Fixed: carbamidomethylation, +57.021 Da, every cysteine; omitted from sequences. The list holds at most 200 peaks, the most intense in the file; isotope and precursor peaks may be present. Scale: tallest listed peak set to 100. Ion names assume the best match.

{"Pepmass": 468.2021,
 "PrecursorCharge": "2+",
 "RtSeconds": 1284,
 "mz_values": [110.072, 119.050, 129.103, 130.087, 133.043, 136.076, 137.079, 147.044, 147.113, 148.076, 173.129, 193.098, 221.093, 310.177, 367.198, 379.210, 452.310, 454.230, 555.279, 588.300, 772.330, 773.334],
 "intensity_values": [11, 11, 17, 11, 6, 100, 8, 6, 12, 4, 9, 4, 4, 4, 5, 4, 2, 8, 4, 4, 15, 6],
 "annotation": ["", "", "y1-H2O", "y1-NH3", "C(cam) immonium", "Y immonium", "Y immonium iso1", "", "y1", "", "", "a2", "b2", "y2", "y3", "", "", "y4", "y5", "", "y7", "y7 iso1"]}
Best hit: YGCTSGYK
Estimated probability: 99%
Elemental formula: C40H58N10O14S
Mass error: +4.5 ppm
Intensity explained: 80%
From protein: Coagulation factor XIII B chain (F13B, A0A9L0S2P1)
Species: Equus caballus
Measured neutral mass: 934.390 Da

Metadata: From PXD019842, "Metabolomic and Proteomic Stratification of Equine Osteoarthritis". The biological source of the sample is Equus caballus. Proteolysis was carried out with trypsin. Data acquired on Q Exactive.